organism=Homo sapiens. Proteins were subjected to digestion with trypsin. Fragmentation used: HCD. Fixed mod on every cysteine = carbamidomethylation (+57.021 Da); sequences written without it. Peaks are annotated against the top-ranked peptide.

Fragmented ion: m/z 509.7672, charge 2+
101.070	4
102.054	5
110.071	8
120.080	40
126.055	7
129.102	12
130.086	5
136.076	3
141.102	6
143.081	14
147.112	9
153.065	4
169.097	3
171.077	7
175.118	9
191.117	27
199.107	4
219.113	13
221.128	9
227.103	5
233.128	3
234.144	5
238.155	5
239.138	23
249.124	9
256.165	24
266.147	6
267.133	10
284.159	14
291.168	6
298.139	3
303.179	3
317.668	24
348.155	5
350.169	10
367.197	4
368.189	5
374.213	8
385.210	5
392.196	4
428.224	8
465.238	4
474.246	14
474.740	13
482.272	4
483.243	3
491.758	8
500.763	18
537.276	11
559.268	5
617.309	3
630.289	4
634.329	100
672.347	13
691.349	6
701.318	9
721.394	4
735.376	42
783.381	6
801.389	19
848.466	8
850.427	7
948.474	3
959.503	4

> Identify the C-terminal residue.
Arginine, symbol R.

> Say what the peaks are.
mz,ion
175.118,y1
303.179,y2
374.213,y3
537.276,y4
634.329,y5
317.668,y5^2+
735.376,y6
368.189,y6^2+
848.466,y7
171.077,b1
284.159,b2
385.210,b3
266.147,b2-H2O
267.133,b2-NH3
367.197,b3-H2O
143.081,a1
256.165,a2
500.763,precursor-H2O^2+
199.107,internal-TP
101.070,immonium Q
136.076,immonium Y

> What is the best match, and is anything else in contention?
{"(+42.01)-QLTPYAQR": 0.99}

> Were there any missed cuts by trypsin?
None.

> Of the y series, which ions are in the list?
y1, y2, y3, y4, y5, y6 and y7.